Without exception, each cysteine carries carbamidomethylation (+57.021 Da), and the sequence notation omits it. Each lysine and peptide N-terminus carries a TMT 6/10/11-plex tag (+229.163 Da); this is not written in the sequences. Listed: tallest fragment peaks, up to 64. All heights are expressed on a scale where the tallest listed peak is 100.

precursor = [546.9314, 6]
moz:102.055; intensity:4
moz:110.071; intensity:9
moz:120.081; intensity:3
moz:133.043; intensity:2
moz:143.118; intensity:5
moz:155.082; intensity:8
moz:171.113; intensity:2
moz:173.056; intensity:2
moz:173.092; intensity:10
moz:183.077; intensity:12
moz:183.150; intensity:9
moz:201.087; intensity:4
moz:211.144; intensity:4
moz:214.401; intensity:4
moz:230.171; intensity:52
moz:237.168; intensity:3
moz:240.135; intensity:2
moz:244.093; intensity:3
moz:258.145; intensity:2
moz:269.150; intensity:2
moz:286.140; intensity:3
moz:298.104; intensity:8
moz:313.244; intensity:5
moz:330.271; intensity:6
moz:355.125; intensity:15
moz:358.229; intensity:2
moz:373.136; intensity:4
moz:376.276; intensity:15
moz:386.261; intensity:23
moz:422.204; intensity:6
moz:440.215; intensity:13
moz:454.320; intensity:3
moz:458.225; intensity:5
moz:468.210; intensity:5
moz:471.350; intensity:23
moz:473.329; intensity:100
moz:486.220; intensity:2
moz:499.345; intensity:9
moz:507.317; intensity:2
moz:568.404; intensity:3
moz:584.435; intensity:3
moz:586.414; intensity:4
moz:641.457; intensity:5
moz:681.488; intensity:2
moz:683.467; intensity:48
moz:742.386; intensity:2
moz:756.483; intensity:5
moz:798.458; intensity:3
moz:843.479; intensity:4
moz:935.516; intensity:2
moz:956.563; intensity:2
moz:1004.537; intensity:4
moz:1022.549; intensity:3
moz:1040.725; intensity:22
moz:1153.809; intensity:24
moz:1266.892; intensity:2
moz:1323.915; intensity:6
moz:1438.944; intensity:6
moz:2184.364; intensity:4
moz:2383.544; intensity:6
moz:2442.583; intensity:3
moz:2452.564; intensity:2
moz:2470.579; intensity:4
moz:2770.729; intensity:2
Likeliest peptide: GAPETLHSMFSQCPPDYHHIHTEISR (low, 60%); else something unlisted (low, 40%)
Neutral mass: 3275.545 Da
Fragment ions:
* 102.055 = imm E
* 110.071 = imm H
* 120.081 = imm F
* 133.043 = imm C(cam)
* 230.171 = tag ion
* 358.229 = b2
* 742.386 = y6
* 798.458 = b6
* 935.516 = b7
* 1004.537 = b8-H2O
* 1022.549 = b8

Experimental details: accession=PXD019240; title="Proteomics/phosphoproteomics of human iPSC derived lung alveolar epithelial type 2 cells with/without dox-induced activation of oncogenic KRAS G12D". The sample under study is from Homo sapiens. Sample conditions: strain: iPSC line with NKX2-1 GFP and SFTPC tdTomato reporters; material: iPSC-derived alveolar epithelial type 2 cells; genotype: doxycycline-inducible KRAS G12D in AAVS1; extract: whole proteome; tmt mix: doxycycline vs vehicle. Peptides were produced with trypsin as the protease. Instrument used: Q Exactive HF-X. Fragment peaks have been charge-reduced to 1+ wherever their charge could be determined.